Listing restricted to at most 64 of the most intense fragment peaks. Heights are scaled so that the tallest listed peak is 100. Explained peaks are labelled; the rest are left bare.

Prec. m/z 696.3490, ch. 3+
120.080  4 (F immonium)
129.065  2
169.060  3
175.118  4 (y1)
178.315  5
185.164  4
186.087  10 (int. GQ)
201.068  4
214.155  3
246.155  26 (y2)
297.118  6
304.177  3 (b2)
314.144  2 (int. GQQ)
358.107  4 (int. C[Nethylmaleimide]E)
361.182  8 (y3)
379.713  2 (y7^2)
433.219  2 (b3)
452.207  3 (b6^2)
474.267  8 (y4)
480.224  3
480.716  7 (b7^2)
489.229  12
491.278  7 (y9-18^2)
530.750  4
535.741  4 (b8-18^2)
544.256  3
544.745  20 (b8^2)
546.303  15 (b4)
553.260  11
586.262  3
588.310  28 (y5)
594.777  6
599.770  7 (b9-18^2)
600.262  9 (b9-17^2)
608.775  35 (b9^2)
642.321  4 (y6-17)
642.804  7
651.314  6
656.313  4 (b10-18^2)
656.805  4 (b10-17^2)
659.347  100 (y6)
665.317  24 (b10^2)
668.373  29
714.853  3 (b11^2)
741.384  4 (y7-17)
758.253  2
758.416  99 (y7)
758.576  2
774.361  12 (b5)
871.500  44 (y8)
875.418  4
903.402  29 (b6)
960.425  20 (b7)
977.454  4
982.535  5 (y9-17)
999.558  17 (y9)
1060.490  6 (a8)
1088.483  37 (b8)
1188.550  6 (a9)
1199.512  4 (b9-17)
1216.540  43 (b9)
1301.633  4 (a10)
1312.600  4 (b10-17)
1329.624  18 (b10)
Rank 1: FREIC[Nethylmaleimide]EGQQLVANIDAR - firm
Theoretical neutral mass: 2086.0266 Da; Bonds covered: 15 of 16; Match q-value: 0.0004; Measured neutral mass: 2086.025 Da

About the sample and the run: The study's record names Yarrowia lipolytica and Rhodotorula toruloides. Recorded for this sample: strain: IFO0880; material: cells; method: label-free data-dependent acquisition, Orbitrap Fusion Lumos. Enzyme: trypsin. The method of fragmentation was HCD.